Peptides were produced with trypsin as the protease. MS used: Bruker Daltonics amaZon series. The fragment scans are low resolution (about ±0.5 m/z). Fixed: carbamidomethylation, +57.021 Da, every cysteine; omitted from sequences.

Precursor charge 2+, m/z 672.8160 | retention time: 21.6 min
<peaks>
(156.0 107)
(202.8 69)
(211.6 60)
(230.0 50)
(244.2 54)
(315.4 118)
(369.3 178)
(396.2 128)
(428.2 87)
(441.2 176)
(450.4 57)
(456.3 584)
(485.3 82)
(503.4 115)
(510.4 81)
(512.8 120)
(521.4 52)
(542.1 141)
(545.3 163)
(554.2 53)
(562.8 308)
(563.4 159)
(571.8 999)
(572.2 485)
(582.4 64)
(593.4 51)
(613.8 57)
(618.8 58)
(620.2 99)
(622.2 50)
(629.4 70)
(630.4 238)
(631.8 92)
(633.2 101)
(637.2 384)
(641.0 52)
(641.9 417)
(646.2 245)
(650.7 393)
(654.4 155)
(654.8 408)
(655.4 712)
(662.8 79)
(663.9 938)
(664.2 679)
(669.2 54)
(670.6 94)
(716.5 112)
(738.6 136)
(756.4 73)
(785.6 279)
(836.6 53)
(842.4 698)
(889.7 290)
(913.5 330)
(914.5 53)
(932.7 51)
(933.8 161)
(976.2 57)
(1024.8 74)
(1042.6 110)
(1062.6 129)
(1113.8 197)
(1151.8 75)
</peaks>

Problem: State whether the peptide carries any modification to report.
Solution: No, there is none to report.

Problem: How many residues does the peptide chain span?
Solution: Peptide length = 13 residues.

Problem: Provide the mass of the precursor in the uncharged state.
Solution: 1343.617 Da; that is (m/z − 1.00728) times 2.

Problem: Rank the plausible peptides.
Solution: TTTQAGITDSHGR (high)

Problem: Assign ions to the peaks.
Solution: 571.8: y11++, 663.9: parent-H2O++, 655.4: y6-NH3 or b7-H2O, 842.4: y8, 456.3: y4, 913.5: y9, 785.6: y7, 369.3: y3, 654.4: y6-H2O, 503.4: b5, 485.3: b5-H2O, 756.4: b8-H2O, 914.5: y9 isotope, 554.2: y5-NH3, 521.4: y10++

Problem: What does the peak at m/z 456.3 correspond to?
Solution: m/z 456.3 is assigned as y4, that is, the last 4 residues (SHGR), charge 1+.

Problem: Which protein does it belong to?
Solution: Metal-binding motif-containing protein (dnm_045570, A0A975GP06), residues 1356 to 1368.

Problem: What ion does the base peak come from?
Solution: The signal at m/z 571.8 corresponds to y11++, namely the last 11 residues (TQAGITDSHGR), charge 2+.